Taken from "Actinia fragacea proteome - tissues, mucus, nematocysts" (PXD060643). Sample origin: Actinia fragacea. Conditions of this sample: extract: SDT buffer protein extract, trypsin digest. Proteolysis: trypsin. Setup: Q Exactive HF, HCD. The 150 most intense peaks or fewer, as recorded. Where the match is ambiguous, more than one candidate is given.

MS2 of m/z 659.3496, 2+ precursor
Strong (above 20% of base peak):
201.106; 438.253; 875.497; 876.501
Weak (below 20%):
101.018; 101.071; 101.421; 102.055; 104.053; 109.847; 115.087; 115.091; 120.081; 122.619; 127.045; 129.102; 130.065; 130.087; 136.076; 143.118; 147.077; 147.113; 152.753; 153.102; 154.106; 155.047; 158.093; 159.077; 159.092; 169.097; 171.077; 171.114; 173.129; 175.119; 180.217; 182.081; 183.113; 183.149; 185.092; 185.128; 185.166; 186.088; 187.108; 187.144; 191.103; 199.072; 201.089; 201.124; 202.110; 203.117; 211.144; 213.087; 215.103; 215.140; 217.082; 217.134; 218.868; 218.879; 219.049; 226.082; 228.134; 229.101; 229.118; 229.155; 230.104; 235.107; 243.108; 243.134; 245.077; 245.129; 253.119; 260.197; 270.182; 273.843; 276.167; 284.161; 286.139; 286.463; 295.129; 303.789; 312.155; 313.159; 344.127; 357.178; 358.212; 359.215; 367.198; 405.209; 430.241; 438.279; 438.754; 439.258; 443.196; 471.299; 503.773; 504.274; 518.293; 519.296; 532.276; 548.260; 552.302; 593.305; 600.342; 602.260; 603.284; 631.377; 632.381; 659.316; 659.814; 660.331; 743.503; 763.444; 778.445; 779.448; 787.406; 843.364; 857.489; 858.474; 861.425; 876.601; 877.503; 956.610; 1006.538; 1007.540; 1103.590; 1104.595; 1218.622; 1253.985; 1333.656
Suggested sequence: VDPMPFLLETR [99%]
PTMs: none | Molecular formula: C60H96N14O17S | Calculated monoisotopic mass: 1316.6799 Da | Precursor error: +3.6 ppm | Explained intensity: 79% | Bonds covered: 10 of 10 | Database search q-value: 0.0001 | Protein: Glyoxalase 3-like (LOC116288450, A0A6P8HEU5) | Precursor neutral mass: 1316.685 Da | Cleavage: one end was not made by the enzyme
Matched peaks: 102.055 (immonium E), 104.053 (immonium M), 120.081 (immonium F), 158.093 (y1-NH3), 175.119 (y1), 185.092 (DP-CO internal), 187.108 (a2), 201.106 (PM-CO internal), 202.110 (PM-CO internal iso1), 213.087 (DP internal), 215.103 (b2), 215.140 (LE-CO internal), 217.134 (PF-CO internal), 229.101 (PM internal), 230.104 (PM internal iso1), 243.134 (LE internal), 245.129 (PF internal), 276.167 (y2), 284.161 (a3), 312.155 (b3), 313.159 (b3 iso1), 344.127 (DPM internal), 358.212 (PFL internal), 359.215 (PFL internal iso1), 405.209 (y3), 438.253 (y7++), 438.754 (y7++ iso1), 439.258 (y7++ iso2), 443.196 (b4), 471.299 (PFLL internal), 503.773 (y8++), 504.274 (y8++ iso1), 518.293 (y4), 519.296 (y4 iso1), 552.302 (y9++), 600.342 (PFLLE internal), 631.377 (y5), 632.381 (y5 iso1), 778.445 (y6), 779.448 (y6 iso1), 857.489 (y7-H2O), 858.474 (y7-NH3), 875.497 (y7), 876.501 (y7 iso1), 877.503 (y7 iso2), 1006.538 (y8), 1007.540 (y8 iso1), 1103.590 (y9), 1104.595 (y9 iso1), 1218.622 (y10)